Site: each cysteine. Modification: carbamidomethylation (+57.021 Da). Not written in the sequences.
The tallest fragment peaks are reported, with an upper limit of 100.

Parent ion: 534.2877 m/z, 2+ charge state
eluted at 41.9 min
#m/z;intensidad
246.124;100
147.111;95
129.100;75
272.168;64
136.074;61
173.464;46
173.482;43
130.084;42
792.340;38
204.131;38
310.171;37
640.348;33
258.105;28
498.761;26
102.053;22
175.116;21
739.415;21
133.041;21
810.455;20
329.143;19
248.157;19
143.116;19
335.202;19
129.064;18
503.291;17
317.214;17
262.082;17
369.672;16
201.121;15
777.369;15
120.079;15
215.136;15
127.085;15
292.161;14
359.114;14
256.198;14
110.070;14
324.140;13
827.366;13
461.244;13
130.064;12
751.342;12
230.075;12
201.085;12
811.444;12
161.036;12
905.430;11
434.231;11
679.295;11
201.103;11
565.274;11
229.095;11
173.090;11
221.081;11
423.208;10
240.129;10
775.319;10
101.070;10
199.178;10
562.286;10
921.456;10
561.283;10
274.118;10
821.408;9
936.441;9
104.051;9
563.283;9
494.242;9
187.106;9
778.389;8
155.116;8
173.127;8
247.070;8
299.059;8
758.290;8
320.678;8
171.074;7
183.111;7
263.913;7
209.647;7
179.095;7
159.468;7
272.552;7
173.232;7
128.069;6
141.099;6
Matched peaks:
mz,ion
147.111,y1 +K
204.131,y2 +G
317.214,y3 +L
503.291,y4 +W
640.348,y5 +H
320.678,y5++
739.415,y6 +V
810.455,y7 +A
498.761,y9++ +GE
129.064,b2 +AG
258.105,b3 +E
329.143,b4 +A
751.342,b7 +VHW
129.100,y1-H2O
130.084,y1-NH3
187.106,y2-NH3
461.244,y8-H2O++
101.070,a2
423.208,internal-VHW
494.242,internal-AVHW
102.053,immonium E
110.070,immonium H
Assignment: AGEAVHWLGK (99%)
Modifications: none | Molecular formula: C49H74N14O13 | Calculated mass: 1066.5560 Da | Matched intensity: 35% | Bonds covered: 9 of 9 | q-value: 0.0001

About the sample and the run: Source species: Labeo rohita. The sample: material: intestine tissue; treatment: vehicle (PBS injection); time: 48 hours post infection. Protease: trypsin. Fragmentation by HCD; spectra measured on Orbitrap Fusion.